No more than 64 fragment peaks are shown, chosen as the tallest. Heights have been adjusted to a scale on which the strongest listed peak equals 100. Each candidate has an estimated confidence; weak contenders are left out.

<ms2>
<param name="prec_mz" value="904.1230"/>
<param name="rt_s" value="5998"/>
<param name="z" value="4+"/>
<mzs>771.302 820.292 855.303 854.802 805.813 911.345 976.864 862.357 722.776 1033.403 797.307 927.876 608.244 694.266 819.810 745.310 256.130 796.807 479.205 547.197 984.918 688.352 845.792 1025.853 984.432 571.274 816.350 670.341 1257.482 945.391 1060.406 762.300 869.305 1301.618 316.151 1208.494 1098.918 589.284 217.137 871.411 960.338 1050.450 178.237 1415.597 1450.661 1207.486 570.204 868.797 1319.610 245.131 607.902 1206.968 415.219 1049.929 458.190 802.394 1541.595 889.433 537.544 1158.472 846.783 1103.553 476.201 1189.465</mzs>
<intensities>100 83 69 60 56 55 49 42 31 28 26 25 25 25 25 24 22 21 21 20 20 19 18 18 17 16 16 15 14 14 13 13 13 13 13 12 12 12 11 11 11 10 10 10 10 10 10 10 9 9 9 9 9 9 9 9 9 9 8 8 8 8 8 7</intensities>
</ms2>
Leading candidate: SSVSDLVNSLTSEMLMLS(ph)PGS(ph)EEDEAHEGC(cam)SR (prob. 0.99)
Modified residues: phosphorylation on S18, phosphorylation on S21 and carbamidomethylation on C30; Calculated monoisotopic mass: 3612.4344 Da; Precursor error: +7.9 ppm; Cleavages seen: 18 of 31; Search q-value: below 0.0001; Taxon: Mus musculus; Observed mass: 3612.463 Da
Fragment ions: 217.137 is internal-ML-CO, 245.131 is internal-ML, 256.130 is b3-H2O, 316.151 is internal-SDL, 415.219 is internal-VSDL, 458.190 is b5-H2O, 476.201 is b5, 479.205 is y4, 547.197 is y14^3, 571.274 is b6-H2O, 589.284 is b6, 608.244 is y5, 670.341 is b7-H2O, 688.352 is b7, 694.266 is y12-H3PO4^2, 722.776 is y13-H3PO4^2, 745.310 is y6, 771.302 is y14-H3PO4^2, 802.394 is b8, 816.350 is y7, 820.292 is y14^2, 854.802 is y15-H3PO4^2, 855.303 is y15-H3PO4^2 isotope, 871.411 is b9-H2O, 889.433 is b9, 911.345 is y16-H3PO4^2, 945.391 is y8, 960.338 is y16^2, 976.864 is y17-H3PO4^2, 1025.853 is y17^2, 1033.403 is y18-H3PO4^2, 1060.406 is y9, 1098.918 is y19-H3PO4^2, 1103.553 is b11, 1189.465 is y10, 1206.968 is y21-H3PO4^2, 1257.482 is y22-H3PO4^2, 1301.618 is b13-H2O, 1319.610 is b13, 1450.661 is b14, 1541.595 is y14-H3PO4

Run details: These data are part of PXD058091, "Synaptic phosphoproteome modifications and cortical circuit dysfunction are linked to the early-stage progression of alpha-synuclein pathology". The sample was sourced from Mus musculus. The digesting enzyme was trypsin. Spectra were acquired by HCD fragmentation; the instrument was Orbitrap Fusion Lumos.